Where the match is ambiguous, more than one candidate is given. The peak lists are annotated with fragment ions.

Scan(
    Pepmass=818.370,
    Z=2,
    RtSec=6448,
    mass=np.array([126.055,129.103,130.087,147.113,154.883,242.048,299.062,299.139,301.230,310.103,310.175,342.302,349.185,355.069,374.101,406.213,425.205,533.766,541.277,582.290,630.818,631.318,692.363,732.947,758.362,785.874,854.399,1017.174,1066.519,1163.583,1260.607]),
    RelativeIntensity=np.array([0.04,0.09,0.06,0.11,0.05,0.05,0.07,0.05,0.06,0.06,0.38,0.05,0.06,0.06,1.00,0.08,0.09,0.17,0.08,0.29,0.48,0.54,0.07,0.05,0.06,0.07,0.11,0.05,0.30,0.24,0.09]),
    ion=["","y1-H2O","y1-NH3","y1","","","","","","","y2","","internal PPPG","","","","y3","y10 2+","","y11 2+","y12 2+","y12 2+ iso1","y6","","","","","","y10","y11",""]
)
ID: Q[+0.9840]DMPPPGGYGPIDYK (confidence 95%)
Elemental formula: C74H106N16O24S | Monoisotopic mass: 1634.7287 Da | Explained intensity: 58% | Bond coverage: 7 of 14 | Protein match: NADH dehydrogenase [ubiquinone] 1 alpha subcomplex subunit 13 (NDUFA13, Q9P0J0) | Taxon: Homo sapiens

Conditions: This sample is of Homo sapiens origin. The erythroleukemia cell lines K562 and UT7 were analysed alongside, and each sample was split into SCX fractions. The sample: material: cord blood-derived erythroid cells; fraction: SCX fraction 1; method: Q Exactive, label-free. The protein sample was treated with trypsin for digestion. Fragmentation was done with HCD.